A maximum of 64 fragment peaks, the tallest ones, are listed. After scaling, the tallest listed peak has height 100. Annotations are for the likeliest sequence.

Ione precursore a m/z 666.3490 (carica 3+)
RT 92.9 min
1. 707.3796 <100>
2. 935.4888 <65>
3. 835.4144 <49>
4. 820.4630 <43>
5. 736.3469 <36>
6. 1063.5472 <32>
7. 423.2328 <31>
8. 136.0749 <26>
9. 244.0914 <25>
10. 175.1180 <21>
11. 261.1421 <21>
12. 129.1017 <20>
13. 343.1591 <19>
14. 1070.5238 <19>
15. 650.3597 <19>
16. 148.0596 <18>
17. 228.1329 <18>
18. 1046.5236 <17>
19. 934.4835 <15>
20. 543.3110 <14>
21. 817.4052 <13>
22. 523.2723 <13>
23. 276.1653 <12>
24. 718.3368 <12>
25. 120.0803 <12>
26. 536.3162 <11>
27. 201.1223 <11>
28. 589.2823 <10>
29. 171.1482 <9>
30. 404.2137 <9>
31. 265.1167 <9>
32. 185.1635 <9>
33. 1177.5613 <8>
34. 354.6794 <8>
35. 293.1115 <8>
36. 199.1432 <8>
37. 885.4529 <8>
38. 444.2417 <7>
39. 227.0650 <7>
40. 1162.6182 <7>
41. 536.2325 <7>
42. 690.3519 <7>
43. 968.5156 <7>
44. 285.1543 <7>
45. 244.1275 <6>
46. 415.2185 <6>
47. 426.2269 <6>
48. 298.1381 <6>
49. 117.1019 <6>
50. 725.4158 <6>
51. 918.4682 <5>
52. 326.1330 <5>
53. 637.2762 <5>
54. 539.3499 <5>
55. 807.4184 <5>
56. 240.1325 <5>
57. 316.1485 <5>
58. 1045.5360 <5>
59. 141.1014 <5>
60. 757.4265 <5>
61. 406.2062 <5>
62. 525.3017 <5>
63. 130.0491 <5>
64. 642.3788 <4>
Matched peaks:
- 175.1180: y1
- 276.1653: y2
- 423.2328: y3
- 536.3162: y4
- 650.3597: y5
- 707.3796: y6
- 820.4630: y7
- 935.4888: y8
- 1063.5472: y9
- 1162.6182: y10
- 293.1115: b2
- 536.2325: b4
- 637.2762: b5
- 736.3469: b6
- 835.4144: b7
- 934.4835: b8
- 1177.5613: b10
- 589.2823: b10²⁺
- 406.2062: y3-NH3
- 690.3519: y6-NH3
- 918.4682: y8-NH3
- 1045.5360: y9-H2O
- 1046.5236: y9-NH3
- 523.2723: y9-H2O²⁺
- 718.3368: b6-H2O
- 817.4052: b7-H2O
- 265.1167: a2
- 807.4184: a7
- 171.1482: internal VV-CO
- 199.1432: internal VV
- 201.1223: internal TV
- 228.1329: internal VQ
- 244.0914: internal QD
- 244.1275: internal KD
- 285.1543: internal LGN
- 298.1381: internal DTV-H2O
- 316.1485: internal DTV
- 343.1591: internal VQD
- 415.2185: internal DTVV
- 444.2417: internal KDTV
- 120.0803: F immonium
- 136.0749: Y immonium
Potential peptides:
* YEKDTVVVQDLGNIFTR, probability 0.99
Mods: none | Molecular formula: C89H141N23O29 | Theoretical neutral mass: 1996.0266 Da | Explained intensity: 79% | From protein: Lysosomal protective protein (CTSA, P10619) | Location: 291-307 | Neutral mass: 1996.025 Da

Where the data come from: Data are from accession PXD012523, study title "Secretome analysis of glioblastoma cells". The sample derives from Homo sapiens. Sample details: strain: LN308 glioblastoma cell line; material: conditioned medium (secretome); medium: serum-free DMEM; extract: ethanol-precipitated proteins, tryptic digest. Protease for the digest: trypsin. Peptides were fragmented with HCD and the spectra were recorded on Q Exactive.